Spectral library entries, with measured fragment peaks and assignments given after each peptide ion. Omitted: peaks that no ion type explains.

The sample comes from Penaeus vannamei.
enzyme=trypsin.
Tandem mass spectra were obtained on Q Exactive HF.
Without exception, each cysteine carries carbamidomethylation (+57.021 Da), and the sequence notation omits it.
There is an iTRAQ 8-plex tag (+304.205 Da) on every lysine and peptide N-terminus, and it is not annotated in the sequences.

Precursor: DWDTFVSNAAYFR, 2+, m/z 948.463
136.076=0.167 (Imm-Y)
159.091=0.065 (Imm-W)
175.119=0.300 (y1)
305.158=0.071 (y2-NH3)
420.237=1.000 (b1)
578.324=0.093 (a2)
606.315=0.112 (b2)
721.345=0.478 (b3)
828.403=0.108 (y7)
969.463=0.060 (b5)
1074.542=0.082 (y9)
1175.586=0.546 (y10)
1290.611=0.188 (y11)
1476.688=0.176 (y12)
1477.694=0.188 (y12 isotope)
Confidence: high

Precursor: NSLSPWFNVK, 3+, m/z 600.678
159.090=0.182 (Imm-W)
305.207=0.291 (cleaved tag)
419.250=0.211 (b1)
451.312=1.000 (y1)
506.281=0.218 (b2)
550.380=0.191 (y2)
619.366=0.183 (b3)
664.426=0.232 (y3)
688.385=0.368 (b4-H2O)
706.397=0.505 (b4)
989.523=0.182 (b6)
Confidence: high

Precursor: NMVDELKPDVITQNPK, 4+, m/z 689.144
101.071=0.067 (Imm-Q)
213.087=0.323 (int(PD))
230.113=0.104 (int(TQ))
274.688=0.510 (y2(2+))
305.210=0.189 (cleaved tag)
312.155=0.321 (int(PDV))
419.251=0.190 (b1)
425.239=0.061 (int(PDVI))
451.316=0.448 (y1)
548.369=0.997 (y2)
550.294=0.214 (b2)
649.361=0.124 (b3)
662.415=0.116 (y3)
719.911=1.000 (b7(2+))
764.390=0.176 (b4)
790.463=0.068 (y4)
825.951=0.368 (b9(2+))
875.484=0.199 (b10(2+))
893.431=0.164 (b5)
932.026=0.087 (b11(2+))
973.551=0.084 (b12-H2O(2+))
1006.517=0.086 (b6)
Confidence: high

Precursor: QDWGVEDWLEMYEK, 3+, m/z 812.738
104.053=0.067 (Imm-M)
136.076=0.223 (Imm-Y)
159.092=1.000 (Imm-W)
243.134=0.127 (int(LE))
245.077=0.068 (int(ED))
302.113=0.077 (int(DW))
305.210=0.088 (cleaved tag)
433.269=0.194 (b1)
451.316=0.455 (y1)
548.296=0.242 (b2)
562.354=0.101 (y2-H2O)
580.359=0.365 (y2)
734.376=0.113 (b3)
743.423=0.333 (y3)
791.398=0.196 (b4)
874.464=0.188 (y4)
890.466=0.210 (b5)
1003.506=0.151 (y5)
1019.507=0.133 (b6)
1116.582=0.059 (y6)
1134.535=0.637 (b7)
1320.615=0.161 (b8)
Confidence: high

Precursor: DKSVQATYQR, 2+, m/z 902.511
175.119=1.000 (y1)
420.236=0.965 (b1)
567.289=0.184 (y4)
638.328=0.167 (y5)
692.890=0.884 (y9(2+))
766.387=0.193 (y6)
865.461=0.205 (y7)
893.501=0.331 (p-H2O(2+))
894.003=0.432 (p-NH3(2+))
952.487=0.357 (y8)
1237.716=0.177 (b6)
1384.783=0.457 (y9)
Confidence: high